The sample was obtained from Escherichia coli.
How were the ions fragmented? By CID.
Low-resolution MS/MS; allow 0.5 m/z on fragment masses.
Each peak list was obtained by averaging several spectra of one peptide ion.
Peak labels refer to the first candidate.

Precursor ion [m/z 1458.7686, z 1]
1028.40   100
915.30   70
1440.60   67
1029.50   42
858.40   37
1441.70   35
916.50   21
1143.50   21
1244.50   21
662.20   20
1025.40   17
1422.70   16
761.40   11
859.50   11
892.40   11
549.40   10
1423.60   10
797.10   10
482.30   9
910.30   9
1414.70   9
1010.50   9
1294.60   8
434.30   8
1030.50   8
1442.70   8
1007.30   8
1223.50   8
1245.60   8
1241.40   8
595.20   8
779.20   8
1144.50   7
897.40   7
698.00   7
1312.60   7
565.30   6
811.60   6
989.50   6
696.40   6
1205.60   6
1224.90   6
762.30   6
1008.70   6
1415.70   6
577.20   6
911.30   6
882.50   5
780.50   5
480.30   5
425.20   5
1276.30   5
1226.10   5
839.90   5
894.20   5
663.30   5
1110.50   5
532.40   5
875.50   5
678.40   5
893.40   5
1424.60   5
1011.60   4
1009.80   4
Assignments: 662.20 [y6] | 761.40 [y7] | 858.40 [y8] | 915.30 [y9] | 1028.40 [y10] | 1143.50 [y11] | 1244.50 [y12] | 797.10 [b8] | 910.30 [b9] | 1025.40 [b10] | 1010.50 [y10-H2O] | 892.40 [b9-H2O] | 1223.50 [b12-H2O] | 1294.60 [b13-H2O] | 1440.60 [parent-H2O] | 663.30 [y6 isotope] | 762.30 [y7 isotope] | 859.50 [y8 isotope] | 893.40 [b9-H2O isotope] | 911.30 [b9 isotope] | 1011.60 [y10-H2O isotope] | 1029.50 [y10 isotope] | 1144.50 [y11 isotope] | 1245.60 [y12 isotope]
Peptide call: LTTDIGPVIDSEAK
Reliability: 99%
Elemental formula: C63H107N15O24; Theoretical neutral mass: 1457.7613 Da; Intensity explained: 62%; Protein: Bifunctional protein PutA (putA, P09546); Protein positions: 952-965; Taxon: Escherichia coli